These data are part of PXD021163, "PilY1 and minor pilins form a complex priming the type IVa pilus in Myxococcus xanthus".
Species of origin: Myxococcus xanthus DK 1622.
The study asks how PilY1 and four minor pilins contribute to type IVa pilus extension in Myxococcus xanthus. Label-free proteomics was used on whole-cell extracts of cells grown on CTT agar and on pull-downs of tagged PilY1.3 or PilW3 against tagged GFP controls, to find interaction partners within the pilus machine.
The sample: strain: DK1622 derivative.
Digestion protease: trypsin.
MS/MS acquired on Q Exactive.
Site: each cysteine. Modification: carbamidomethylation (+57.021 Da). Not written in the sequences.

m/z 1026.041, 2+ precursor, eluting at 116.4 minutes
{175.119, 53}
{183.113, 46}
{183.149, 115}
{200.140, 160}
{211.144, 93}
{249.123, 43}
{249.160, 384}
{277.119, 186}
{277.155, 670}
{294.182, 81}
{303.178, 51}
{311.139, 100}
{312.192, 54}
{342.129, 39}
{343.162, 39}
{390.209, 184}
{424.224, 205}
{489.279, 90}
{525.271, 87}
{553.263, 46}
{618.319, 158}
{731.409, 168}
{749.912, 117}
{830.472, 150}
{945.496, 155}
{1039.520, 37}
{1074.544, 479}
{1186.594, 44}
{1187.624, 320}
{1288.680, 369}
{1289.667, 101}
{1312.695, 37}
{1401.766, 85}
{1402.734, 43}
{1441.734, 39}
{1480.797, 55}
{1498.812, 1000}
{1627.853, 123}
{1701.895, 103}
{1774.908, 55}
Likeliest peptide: LYFEPLTIEDVLEVSQR (99%)
Mods: none
Chemical formula: C94H147N21O30
Matched intensity: 89%
Cleavages seen: 15 of 16
Species: Myxococcus xanthus
Measured neutral mass: 2050.067 Da
Stretches of unproven order: L1-Y2
Fragment matches: y1 (175.119) | internal PL-28 (183.149) | internal PL (211.144) | internal FE-28 (249.123) | a2 (249.160) | internal FE (277.119) | b2 (277.155) | internal PLT-18 (294.182) | y2 (303.178) | internal YF (311.139) | internal PLT (312.192) | y3 (390.209) | b3 (424.224) | y4 (489.279) | a4 (525.271) | b4 (553.263) | y5 (618.319) | y6 (731.409) | y13(2+) (749.912) | y7 (830.472) | y8 (945.496) | y9 (1074.544) | y10 (1187.624) | y11 (1288.680) | y12 (1401.766) | y13-18 (1480.797) | y13 (1498.812) | y14 (1627.853) | y15 (1774.908)